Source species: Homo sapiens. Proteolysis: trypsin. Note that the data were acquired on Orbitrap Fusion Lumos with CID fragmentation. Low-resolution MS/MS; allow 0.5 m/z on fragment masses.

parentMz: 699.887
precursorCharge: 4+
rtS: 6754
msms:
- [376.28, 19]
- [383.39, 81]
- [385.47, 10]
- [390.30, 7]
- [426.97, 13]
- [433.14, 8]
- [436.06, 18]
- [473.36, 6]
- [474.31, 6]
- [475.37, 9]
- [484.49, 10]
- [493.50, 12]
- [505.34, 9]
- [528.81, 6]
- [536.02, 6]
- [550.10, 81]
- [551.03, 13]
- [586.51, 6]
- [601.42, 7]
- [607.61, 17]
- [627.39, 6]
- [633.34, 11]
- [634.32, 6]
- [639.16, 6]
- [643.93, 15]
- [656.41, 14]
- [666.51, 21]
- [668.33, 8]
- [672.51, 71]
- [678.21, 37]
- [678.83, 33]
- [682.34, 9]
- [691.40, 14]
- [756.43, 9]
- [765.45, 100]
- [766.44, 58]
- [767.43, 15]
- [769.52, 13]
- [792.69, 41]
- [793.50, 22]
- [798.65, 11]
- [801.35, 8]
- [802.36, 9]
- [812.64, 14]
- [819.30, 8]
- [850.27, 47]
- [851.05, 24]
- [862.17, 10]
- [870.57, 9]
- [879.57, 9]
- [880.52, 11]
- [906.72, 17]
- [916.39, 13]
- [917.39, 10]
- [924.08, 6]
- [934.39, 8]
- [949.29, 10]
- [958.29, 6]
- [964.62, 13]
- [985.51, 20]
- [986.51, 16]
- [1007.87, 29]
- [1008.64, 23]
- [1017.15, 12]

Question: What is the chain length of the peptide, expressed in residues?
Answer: It contains 21 residues.

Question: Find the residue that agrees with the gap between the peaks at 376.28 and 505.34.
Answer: The observed gap, 129.06, agrees with the residue mass of glutamate (E), 129.04.

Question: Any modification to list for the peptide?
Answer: Yes. To report: a TMT 6/10/11-plex tag on the N-terminus and a TMT 6/10/11-plex tag on K21.

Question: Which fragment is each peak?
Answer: [(765.45, "y4"), (383.39, "y4++"), (766.44, "y4 isotope"), (850.27, "y13++"), (792.69, "y12++"), (985.51, "b7"), (376.28, "y1"), (906.72, "y14++"), (656.41, "b4"), (769.52, "b5"), (798.65, "b13++"), (870.57, "b6"), (505.34, "y2"), (668.33, "y3"), (601.42, "y8++")]

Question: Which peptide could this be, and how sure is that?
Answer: [TMT6plex]-LVVDLTDIDPDVAYSSVPYEK[TMT6plex]
How sure: very strong
Could also be: none found

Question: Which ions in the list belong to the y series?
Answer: y1, y2, y3, y4, y8, y12, y13 and y14.

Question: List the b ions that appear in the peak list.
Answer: b4, b5, b6, b7 and b13.

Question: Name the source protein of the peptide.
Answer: Leukotriene A-4 hydrolase (LTA4H, P09960), residues 366 to 386.

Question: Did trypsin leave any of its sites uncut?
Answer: No, none.